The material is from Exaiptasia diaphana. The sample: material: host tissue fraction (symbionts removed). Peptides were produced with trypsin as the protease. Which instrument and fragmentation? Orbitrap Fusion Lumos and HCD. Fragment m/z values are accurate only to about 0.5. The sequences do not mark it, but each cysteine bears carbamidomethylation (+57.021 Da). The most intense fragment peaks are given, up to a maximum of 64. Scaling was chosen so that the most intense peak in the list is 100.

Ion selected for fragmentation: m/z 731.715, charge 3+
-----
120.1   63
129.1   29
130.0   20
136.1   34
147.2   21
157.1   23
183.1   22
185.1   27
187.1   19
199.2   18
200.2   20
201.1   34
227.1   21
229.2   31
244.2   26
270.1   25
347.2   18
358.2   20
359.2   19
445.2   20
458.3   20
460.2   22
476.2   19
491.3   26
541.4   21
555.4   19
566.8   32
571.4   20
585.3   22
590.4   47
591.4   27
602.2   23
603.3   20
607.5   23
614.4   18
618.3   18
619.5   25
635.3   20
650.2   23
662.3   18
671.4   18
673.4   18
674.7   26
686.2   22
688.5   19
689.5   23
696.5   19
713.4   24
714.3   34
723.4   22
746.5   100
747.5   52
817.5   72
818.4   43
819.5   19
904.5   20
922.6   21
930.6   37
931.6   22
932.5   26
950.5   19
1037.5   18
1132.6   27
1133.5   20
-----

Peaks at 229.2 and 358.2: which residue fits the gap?
The residue matching the gap of 129.0 is glutamate (E), residue mass 129.0.

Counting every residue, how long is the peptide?
Residues: 20.

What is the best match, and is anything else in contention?
  IDEFNETTLSLLAGVVDQTK (confidence 99%)

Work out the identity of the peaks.
ion	m/z
y_1	147.2
y_4	491.3
y_5	590.4
y_6	689.5
y_7	746.5
y_8	817.5
y_9	930.6
y_14++	723.4
b_2	229.2
b_3	358.2
b_5	619.5
b_8	950.5
y_1-H2O	129.1
y_6-H2O	671.4
b_8-H2O	932.5
b_10-H2O	1132.6
b_10-H2O++	566.8
a_2	201.1
Imm-F	120.1
y_7 isotope	747.5
y_8 isotope	818.4
y_9 isotope	931.6
b_10-H2O isotope	1133.5

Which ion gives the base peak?
The identity of the m/z 746.5 peak is y_7: the last 7 residues (GVVDQTK), charge 1+.

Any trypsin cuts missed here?
No.